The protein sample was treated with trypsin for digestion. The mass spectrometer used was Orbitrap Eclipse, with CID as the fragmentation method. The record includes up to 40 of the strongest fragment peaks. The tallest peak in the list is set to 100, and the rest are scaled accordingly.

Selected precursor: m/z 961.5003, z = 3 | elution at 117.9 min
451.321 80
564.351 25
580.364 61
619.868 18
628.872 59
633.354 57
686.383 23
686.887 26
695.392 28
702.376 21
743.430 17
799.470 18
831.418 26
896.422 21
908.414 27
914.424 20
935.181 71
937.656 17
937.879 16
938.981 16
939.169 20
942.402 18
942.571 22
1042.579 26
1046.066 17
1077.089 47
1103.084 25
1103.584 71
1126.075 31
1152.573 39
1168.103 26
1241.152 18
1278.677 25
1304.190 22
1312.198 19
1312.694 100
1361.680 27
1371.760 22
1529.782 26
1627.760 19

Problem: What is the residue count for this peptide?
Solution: 16 residues long.

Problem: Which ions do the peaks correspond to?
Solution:
451.321: y1
580.364: y2
695.392: y3
564.351: y4++
628.872: y5++
1371.760: y6
686.383: y6++
799.470: y8++
633.354: b3
619.868: y5-H2O++
702.376: b4-H3PO4
831.418: b5-H3PO4
1103.084: b14-H3PO4++
686.887: y6++ iso1

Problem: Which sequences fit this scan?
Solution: {"[TMTpro]-NVDS[Phospho]EVQEIIDEK[TMTpro]DEK[TMTpro]": "very strong"}